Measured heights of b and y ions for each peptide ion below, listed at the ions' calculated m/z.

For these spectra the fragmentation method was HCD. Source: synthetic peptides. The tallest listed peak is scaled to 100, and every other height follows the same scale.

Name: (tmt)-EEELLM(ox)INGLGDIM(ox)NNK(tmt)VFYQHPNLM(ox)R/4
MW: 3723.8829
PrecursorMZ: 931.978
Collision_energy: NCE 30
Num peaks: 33
175.119 6 y1
359.213 2 b1
392.200 5 y6^2+
488.255 3 b2
549.281 3 y4
611.295 3 y9^2+
617.298 25 b3
646.334 37 y5
722.710 6 y15^3+
730.382 86 b4
783.393 11 y6
817.754 2 y18^3+
836.761 5 y19^3+
839.458 3 y11^2+
843.466 100 b5
874.775 6 y20^3+
896.480 26 y12^2+
912.470 36 y21^3+
953.501 6 y13^2+
990.502 80 b6
1027.019 7 y14^2+
1074.515 9 y8
1083.561 8 y15^2+
1103.586 17 b7
1141.075 8 y16^2+
1169.585 47 y17^2+
1217.629 7 b8
1221.583 10 y9
1226.127 8 y18^2+
1254.638 21 y19^2+
1274.650 9 b9
1311.660 16 y20^2+
1320.652 5 y10

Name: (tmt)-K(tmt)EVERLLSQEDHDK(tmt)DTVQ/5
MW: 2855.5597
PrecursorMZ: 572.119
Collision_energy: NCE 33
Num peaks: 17
147.076 66 y1
246.145 7 y2
294.218 9 b1^2+
358.739 10 b2^2+
367.566 10 b5^3+
408.273 7 b3^2+
462.219 3 y4
471.966 4 b8^3+
472.794 9 b4^2+
550.845 3 b5^2+
557.666 26 b10^3+
587.428 4 b1
596.009 100 b11^3+
641.695 6 b12^3+
680.037 11 b13^3+
835.996 5 b10^2+
893.509 10 b11^2+

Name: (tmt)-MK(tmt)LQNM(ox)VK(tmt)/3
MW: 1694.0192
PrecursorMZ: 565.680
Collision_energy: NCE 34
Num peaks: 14
359.738 37 b2^2+
361.211 13 b1
376.276 58 y1
416.280 39 b3^2+
475.344 37 y2
480.309 100 b4^2+
537.331 86 b5^2+
610.848 24 b6^2+
622.380 10 y3
660.383 17 b7^2+
667.915 11 y7^2+
718.469 6 b2
831.553 3 b3
1073.654 3 b5

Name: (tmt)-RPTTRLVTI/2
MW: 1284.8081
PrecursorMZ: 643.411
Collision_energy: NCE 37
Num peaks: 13
132.102 5 y1
233.150 29 y2
386.271 72 b1
421.264 33 b5^2+
477.806 10 b6^2+
527.340 19 b7^2+
577.864 24 b8^2+
584.372 3 b3
601.403 4 y5
685.419 3 b4
702.451 5 y6
803.499 2 y7
900.551 100 y8

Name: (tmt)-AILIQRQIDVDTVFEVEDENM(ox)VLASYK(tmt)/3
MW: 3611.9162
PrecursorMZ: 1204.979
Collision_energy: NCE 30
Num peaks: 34
301.207 11 b1
376.276 51 y1
414.291 17 b2
527.375 11 b3
539.339 35 y2
626.371 87 y3
640.460 10 b4
640.898 65 b9^2+
690.432 10 b10^2+
697.408 93 y4
747.946 82 b11^2+
798.470 23 b12^2+
810.492 100 y5
848.004 48 b13^2+
909.561 45 y6
921.538 31 b14^2+
986.059 83 b15^2+
1035.594 46 b16^2+
1056.596 6 y7
1100.115 35 b17^2+
1157.628 45 b18^2+
1170.639 24 y8
1222.150 21 b19^2+
1279.171 18 b20^2+
1280.789 21 b9
1299.682 15 y9
1352.689 20 b21^2+
1379.857 8 b10
1402.223 18 b22^2+
1414.708 23 y10
1458.765 7 b23^2+
1543.751 18 y11
1642.820 10 y12
1695.000 7 b13

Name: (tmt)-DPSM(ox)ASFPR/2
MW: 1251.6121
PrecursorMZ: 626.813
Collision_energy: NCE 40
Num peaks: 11
175.119 15 y1
272.172 22 y2
345.197 100 b1
419.240 9 y3
442.250 3 b2
506.272 6 y4
529.282 11 b3
577.309 10 y5
676.317 3 b4
834.386 2 b6
908.429 3 y8

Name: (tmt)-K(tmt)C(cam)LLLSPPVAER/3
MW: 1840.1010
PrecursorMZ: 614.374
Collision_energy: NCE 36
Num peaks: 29
175.119 59 y1
286.164 7 y5^2+
294.218 10 b1^2+
304.162 3 y2
334.690 21 y6^2+
374.233 38 b2^2+
375.199 4 y3
430.775 78 b3^2+
474.267 3 y4
487.317 100 b4^2+
543.859 63 b5^2+
571.320 31 y5
587.375 80 b6^2+
635.901 4 b7^2+
668.373 70 y6
684.428 1 b8^2+
733.962 10 b9^2+
747.459 4 b2
755.405 59 y7
769.481 4 b10^2+
834.002 8 b11^2+
860.543 8 b3
868.489 46 y8
973.627 13 b4
981.573 26 y9
1086.711 10 b5
1094.657 8 y10
1173.743 17 b6
1254.688 11 y11

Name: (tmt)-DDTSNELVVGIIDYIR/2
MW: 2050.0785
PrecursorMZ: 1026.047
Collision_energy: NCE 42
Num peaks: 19
175.119 66 y1
288.203 9 y2
345.197 36 b1
451.266 100 y3
460.224 66 b2
561.272 13 b3
566.293 8 y4
648.304 13 b4
679.377 3 y5
762.347 22 b5
849.483 12 y7
891.389 66 b6
948.551 8 y8
1004.473 34 b7
1047.620 7 y9
1103.542 15 b8
1160.704 6 y10
1202.610 4 b9
1259.632 3 b10

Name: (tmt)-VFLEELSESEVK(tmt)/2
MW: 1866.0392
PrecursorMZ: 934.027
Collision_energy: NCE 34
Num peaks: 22
329.239 100 b1
376.276 83 y1
475.344 43 y2
476.307 59 b2
589.391 36 b3
604.387 12 y3
691.419 40 y4
718.434 36 b4
820.461 19 y5
847.476 43 b5
907.493 38 y6
960.560 25 b6
1020.577 19 y7
1047.592 9 b7
1149.620 16 y8
1176.635 9 b8
1263.667 4 b9
1278.663 12 y9
1391.747 8 y10
1392.710 13 b10
1491.778 5 b11
1538.815 10 y11

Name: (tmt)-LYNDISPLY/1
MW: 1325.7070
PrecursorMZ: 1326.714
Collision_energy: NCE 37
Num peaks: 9
295.165 1 y2
343.254 21 b1
392.218 1 y3
506.318 11 b2
620.361 9 b3
735.387 100 b4
848.472 10 b5
935.504 8 b6
1032.556 1 b7

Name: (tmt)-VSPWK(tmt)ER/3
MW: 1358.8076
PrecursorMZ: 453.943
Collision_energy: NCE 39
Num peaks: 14
175.119 100 y1
304.162 6 y2
329.239 28 b1
331.213 2 y3^2+
416.271 50 b2
424.253 3 y4^2+
472.779 21 y5^2+
513.323 1 b3
516.295 33 y6^2+
528.834 31 b5^2+
593.355 31 b6^2+
699.403 4 b4
944.552 4 y5
1031.583 5 y6

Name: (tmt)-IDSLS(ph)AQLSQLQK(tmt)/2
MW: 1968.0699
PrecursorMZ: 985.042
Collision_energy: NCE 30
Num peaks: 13
343.254 43 b1
376.276 100 y1
458.281 84 b2
504.334 29 y2
545.313 17 b3
617.418 14 y3
658.397 39 b4
745.477 16 y4
832.509 38 y5
1073.652 12 y7
1144.689 44 y8
1311.687 9 y9
1511.803 10 y11